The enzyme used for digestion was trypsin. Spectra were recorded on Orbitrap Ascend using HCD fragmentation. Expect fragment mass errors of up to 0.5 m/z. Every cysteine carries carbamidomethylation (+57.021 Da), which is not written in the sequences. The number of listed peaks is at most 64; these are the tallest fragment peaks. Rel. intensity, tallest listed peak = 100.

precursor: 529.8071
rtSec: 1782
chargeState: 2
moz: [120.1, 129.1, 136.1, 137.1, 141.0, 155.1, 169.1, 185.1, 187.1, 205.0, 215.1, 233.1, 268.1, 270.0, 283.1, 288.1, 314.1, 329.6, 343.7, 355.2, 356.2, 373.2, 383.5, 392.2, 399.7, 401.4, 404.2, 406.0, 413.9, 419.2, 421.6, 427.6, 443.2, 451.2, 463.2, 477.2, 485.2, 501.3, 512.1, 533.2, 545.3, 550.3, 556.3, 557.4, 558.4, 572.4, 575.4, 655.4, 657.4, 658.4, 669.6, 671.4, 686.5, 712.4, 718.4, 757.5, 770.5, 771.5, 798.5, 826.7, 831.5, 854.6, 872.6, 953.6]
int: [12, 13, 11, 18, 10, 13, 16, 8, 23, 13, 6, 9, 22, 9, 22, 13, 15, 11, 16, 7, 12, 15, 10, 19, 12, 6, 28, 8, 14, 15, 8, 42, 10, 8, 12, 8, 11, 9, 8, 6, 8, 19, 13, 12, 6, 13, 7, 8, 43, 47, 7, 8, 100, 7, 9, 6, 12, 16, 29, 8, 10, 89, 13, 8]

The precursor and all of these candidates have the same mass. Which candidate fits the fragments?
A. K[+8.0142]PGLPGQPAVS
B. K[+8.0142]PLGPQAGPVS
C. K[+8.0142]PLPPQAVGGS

Chosen: A (K[+8.0142]PGLPGQPAVS).

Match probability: 0.99
Ion assignments: 187.1 [y2-H2O], 205.0 [y2], 355.2 [y4-H2O], 373.2 [y4], 404.2 [b4], 427.6 [b9++], 501.3 [y5 or b5], 655.4 [y7], 686.5 [b7], 854.6 [b9], 953.6 [b10]